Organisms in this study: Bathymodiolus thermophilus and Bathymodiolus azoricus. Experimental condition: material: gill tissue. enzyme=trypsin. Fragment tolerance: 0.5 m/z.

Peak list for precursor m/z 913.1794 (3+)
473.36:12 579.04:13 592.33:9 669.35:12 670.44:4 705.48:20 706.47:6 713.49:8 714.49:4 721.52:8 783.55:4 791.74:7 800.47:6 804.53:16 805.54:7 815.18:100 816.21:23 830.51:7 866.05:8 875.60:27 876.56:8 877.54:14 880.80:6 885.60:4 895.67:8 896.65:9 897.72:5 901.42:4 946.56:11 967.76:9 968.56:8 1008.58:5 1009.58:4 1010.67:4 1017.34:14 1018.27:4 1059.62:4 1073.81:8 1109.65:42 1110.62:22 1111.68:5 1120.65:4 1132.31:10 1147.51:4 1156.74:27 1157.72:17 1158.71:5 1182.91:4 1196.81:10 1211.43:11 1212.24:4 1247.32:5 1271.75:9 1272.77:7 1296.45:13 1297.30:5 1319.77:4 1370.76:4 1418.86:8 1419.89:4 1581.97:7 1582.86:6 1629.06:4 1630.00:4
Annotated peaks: y6 592.33, y7 705.48, y8 804.53, y9 875.60, y10 946.56, y11 1059.62, y12 1156.74, y12++ 579.04, y13 1271.75, y14 1418.86, y16 1629.06, y16++ 815.18, b8 800.47, b10 1010.67, b11 1109.65, b15 1581.97, b15++ 791.74, b17++ 896.65, b19++ 967.76, b20++ 1017.34, b21++ 1073.81, b24++ 1211.43, b26++ 1296.45, a9 885.60, y7 13C 706.47, y8 13C 805.54, y9 13C 876.56, b11 13C 1110.62, y12 13C 1157.72, y13 13C 1272.77, y14 13C 1419.89, b15 13C 1582.86, y16 13C 1630.00
First choice: VTGVDKEAIPVPIFDPLAAVIM[Oxidation]AGGIK - 0.99
Elemental formula: C126H209N29O36S | Theoretical neutral mass: 2736.5136 Da | Bond coverage: 14 of 26 | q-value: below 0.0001 | Neutral mass: 2736.516 Da